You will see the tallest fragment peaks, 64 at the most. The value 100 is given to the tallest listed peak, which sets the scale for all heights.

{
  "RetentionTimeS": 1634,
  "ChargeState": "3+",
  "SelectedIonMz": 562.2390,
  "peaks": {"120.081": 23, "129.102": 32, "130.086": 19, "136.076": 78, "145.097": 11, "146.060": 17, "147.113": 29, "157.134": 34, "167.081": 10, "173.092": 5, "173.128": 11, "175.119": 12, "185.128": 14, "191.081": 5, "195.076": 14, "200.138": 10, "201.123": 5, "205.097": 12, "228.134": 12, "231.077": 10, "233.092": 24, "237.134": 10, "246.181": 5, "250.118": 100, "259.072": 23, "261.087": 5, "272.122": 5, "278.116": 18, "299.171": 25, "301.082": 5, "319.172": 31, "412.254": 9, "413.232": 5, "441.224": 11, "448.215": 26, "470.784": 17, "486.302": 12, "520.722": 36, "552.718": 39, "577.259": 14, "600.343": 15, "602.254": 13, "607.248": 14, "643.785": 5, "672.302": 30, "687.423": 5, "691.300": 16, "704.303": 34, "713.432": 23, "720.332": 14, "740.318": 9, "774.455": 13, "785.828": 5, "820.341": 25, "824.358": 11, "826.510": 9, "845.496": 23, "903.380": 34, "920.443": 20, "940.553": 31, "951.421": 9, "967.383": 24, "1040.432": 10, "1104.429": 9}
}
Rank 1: NYGFVHM[+15.9949]ENEESGR, probability 99%
Monoisotopic mass: 1683.6947 Da
Precursor error: +0.3 ppm
Share of listed intensity explained: 49%
Cleavages seen: 11 of 13
Observed mass: 1683.695 Da
Residues whose order the peaks leave open: G3-F4, S12-G13
Peaks accounted for:
175.119 → y1+
319.172 → y3+
448.215 → y4+
577.259 → y5+
691.300 → y6+
820.341 → y7+
967.383 → y8+
1104.429 → y9+
552.718 → y9++
602.254 → y10++
704.303 → y12++
785.828 → y13++
278.116 → b2+
903.380 → y8-CH4SO+
520.722 → y9-CH4SO++
672.302 → y12-CH4SO++
261.087 → b2-NH3+
250.118 → a2+
441.224 → internal GFVH
120.081 → imm. F
136.076 → imm. Y

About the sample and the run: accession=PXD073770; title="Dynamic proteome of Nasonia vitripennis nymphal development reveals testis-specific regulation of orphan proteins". The sample was sourced from Nasonia vitripennis. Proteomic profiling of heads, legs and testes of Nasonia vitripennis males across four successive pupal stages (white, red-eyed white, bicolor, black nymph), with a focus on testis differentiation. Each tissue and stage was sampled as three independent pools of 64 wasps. Cleavage enzyme: trypsin. Measurements were performed with Q Exactive HF as the instrument.